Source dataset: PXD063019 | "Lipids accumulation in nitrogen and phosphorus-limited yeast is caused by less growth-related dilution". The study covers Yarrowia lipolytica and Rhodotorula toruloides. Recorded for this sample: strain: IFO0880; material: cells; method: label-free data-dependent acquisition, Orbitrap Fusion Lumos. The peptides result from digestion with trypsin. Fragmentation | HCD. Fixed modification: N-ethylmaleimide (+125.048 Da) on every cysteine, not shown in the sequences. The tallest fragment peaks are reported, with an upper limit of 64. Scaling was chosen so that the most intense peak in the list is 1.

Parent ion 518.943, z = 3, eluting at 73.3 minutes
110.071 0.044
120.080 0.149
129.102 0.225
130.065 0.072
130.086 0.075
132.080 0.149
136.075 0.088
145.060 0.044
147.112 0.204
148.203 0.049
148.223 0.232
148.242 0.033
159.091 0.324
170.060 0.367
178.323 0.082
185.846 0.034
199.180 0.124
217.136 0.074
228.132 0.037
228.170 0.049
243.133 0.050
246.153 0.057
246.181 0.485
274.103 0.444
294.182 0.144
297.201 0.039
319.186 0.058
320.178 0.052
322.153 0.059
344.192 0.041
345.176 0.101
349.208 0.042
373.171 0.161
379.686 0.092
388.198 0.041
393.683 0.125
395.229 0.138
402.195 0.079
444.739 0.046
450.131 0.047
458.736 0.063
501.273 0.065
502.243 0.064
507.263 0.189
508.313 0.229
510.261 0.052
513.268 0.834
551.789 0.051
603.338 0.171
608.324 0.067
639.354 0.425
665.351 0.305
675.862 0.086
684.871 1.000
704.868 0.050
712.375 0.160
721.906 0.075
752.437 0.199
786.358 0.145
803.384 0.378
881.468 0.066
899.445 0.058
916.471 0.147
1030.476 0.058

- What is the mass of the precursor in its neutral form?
  Computed: 1553.807 Da. Method: (m/z − 1.00728) × 3.

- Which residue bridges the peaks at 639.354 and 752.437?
  Spacing 113.083 -> leucine or isoleucine (L/I), residue mass 113.084.

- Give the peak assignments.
  147.112  y1+
294.182  y2+
395.229  y3+
508.313  y4+
639.354  y5+
320.178  y5++
752.437  y6+
603.338  y10++
684.871  y11++
803.384  b6+
402.195  b6++
916.471  b7+
458.736  b7++
129.102  y1-H2O+
130.086  y1-NH3+
675.862  y11-H2O++
786.358  b6-NH3+
393.683  b6-NH3++
899.445  b7-NH3+
1030.476  b8-NH3+
322.153  a2+
513.268  parent-NH3+++
243.133  internal-EI
120.080  F immonium
136.075  Y immonium
159.091  W immonium

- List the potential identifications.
  WYRAPEIMLTFK - firm, 99%

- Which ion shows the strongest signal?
  The peak at m/z 684.871 belongs to y11++, i.e. the last 11 residues (YRAPEIMLTFK), charge 2+.

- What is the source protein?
  Mitogen-activated protein kinase (B0I71DRAFT_6063, A0A371C194, Yarrowia lipolytica), residues 187 to 198 (shared; other genes: 4).

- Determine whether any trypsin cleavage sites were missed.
  1, C-terminal to R3.